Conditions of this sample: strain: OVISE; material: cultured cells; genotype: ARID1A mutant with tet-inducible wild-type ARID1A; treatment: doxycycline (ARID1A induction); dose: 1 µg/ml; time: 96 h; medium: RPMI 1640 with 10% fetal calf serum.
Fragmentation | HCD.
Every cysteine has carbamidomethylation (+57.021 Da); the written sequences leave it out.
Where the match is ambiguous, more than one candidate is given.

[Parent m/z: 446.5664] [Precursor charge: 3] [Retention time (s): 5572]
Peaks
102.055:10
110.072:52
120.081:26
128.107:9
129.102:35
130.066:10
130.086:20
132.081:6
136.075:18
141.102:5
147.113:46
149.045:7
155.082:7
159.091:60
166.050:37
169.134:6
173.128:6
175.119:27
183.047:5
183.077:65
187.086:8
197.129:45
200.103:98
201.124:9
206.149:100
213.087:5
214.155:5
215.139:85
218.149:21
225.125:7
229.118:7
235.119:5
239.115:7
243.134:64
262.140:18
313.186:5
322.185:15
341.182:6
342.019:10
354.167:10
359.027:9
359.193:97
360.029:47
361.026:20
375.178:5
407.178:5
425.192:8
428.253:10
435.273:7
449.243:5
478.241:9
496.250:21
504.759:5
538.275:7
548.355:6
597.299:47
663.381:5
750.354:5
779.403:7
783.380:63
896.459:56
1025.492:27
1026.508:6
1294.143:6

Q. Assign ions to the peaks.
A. b2 at 200.103, y3 at 359.193, IE-28 internal at 215.139, b2-17 at 183.077, IE internal at 243.134, y6 at 783.380, imm W at 159.091, y7 at 896.459, imm H at 110.072, y5 at 597.299, y1 at 147.113, y1-18 at 129.102, y8 at 1025.492, y4 at 496.250, y1-17 at 130.086, y2 at 262.140, imm E at 102.055, y4-18 at 478.241, WTH internal at 425.192, LWTH internal at 538.275, TH internal at 239.115, IE-18 internal at 225.125, y3-18 at 341.182, PD internal at 213.087, b3 at 313.186, HP internal at 235.119

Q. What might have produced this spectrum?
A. AQIELWTHPDK
Probability correct: 99%